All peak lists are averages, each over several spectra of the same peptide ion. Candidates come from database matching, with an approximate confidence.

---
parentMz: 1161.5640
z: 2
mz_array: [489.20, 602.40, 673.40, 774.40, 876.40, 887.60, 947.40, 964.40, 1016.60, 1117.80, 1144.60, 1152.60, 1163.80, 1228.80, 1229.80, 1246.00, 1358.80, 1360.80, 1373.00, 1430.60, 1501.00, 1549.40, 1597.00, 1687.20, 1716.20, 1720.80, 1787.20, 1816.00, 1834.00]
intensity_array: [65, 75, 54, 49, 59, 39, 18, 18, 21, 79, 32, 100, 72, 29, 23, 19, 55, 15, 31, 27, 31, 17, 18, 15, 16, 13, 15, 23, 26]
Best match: QEYDATNAALQTELTALGQER
How sure: 99%
Chemical formula: C97H156N28O38
Monoisotopic mass: 2321.1135 Da
Share of listed intensity explained: 80%
Bond coverage: 12 of 20
Residues the ladder does not order: Q1-D4, T6-N7, G18-R21
Assigned peaks: y4 = 489.20; y5 = 602.40; y6 = 673.40; y7 = 774.40; b8-NH3 = 876.40; y8 = 887.60; b9-NH3 = 947.40; b9 = 964.40; y9 = 1016.60; y10 = 1117.80; parent-H2O++ = 1152.60; y11-NH3 = 1228.80; y11-NH3 M+1 = 1229.80; y11 = 1246.00; y12 = 1358.80; y14 = 1501.00; y15-H2O = 1597.00; y16 = 1716.20; b16 = 1720.80; y17 = 1787.20; b17-H2O = 1816.00; b17 = 1834.00

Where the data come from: Source species: Danio rerio. Fragmentation type: CID. Fragment masses are of low resolution, good to about 0.5 m/z.